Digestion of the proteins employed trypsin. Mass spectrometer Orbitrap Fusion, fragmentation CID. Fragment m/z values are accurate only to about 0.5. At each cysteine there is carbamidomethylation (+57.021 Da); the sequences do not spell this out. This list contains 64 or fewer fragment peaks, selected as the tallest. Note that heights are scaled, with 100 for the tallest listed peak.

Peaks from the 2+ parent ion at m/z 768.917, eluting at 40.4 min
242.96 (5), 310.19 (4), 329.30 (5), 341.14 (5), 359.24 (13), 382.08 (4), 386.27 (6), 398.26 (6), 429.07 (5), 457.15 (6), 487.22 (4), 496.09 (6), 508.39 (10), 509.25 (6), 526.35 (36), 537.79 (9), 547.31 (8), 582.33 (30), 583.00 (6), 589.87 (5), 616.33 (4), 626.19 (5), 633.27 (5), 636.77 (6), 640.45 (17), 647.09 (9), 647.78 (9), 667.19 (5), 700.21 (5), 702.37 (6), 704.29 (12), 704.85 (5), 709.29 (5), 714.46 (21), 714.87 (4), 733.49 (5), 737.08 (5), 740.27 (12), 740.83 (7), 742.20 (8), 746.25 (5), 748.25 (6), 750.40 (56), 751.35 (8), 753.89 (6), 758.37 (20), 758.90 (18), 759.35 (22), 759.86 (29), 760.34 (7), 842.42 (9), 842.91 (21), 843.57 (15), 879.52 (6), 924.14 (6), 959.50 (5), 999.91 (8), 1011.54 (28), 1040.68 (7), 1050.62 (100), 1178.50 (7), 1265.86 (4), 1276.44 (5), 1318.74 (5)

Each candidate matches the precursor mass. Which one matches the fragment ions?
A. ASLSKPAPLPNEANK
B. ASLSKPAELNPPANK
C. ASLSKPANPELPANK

B - ASLSKPAELNPPANK. Per candidate, the matched b and y ions number 9 for A, 14 for B and 10 for C.

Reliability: 99%
Peak annotations: 1050.62: y10 | 526.35: y5 | 759.86: precursor-H2O++ | 1011.54: b10 | 640.45: y6 | 359.24: b4 | 508.39: y5-H2O | 879.52: b9-H2O | 589.87: y11++ | 341.14: b4-H2O | 733.49: y14++ | 1265.86: y12 | 487.22: b5